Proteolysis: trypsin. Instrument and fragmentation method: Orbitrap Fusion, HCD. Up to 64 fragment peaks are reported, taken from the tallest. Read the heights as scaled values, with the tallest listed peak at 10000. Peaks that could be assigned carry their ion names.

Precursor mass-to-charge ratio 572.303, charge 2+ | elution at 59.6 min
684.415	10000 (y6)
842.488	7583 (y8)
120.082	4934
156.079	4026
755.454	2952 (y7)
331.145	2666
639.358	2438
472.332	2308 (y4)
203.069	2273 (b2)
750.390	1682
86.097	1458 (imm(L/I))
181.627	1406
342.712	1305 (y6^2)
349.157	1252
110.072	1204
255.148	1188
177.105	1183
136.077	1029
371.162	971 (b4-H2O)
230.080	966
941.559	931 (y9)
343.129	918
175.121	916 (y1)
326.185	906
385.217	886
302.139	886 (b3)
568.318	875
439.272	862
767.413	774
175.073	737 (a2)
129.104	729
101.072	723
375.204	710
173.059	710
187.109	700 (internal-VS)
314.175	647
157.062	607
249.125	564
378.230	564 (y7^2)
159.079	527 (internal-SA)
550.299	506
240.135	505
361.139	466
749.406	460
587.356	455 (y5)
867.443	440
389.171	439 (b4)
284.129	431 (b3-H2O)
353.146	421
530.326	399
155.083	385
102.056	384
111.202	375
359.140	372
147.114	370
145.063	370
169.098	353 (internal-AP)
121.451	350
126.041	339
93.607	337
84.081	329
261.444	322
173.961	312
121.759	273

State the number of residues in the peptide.
It has 11 residues.

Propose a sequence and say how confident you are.
SDVSAPDLALR
Reliability: near certain

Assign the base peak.
At m/z 684.415: y6, corresponding to the last 6 residues (PDLALR), charge 1+.

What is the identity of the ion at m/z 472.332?
m/z 472.332, ion y4, the last 4 residues (LALR), charge 1+.

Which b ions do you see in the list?
b2, b3 and b4.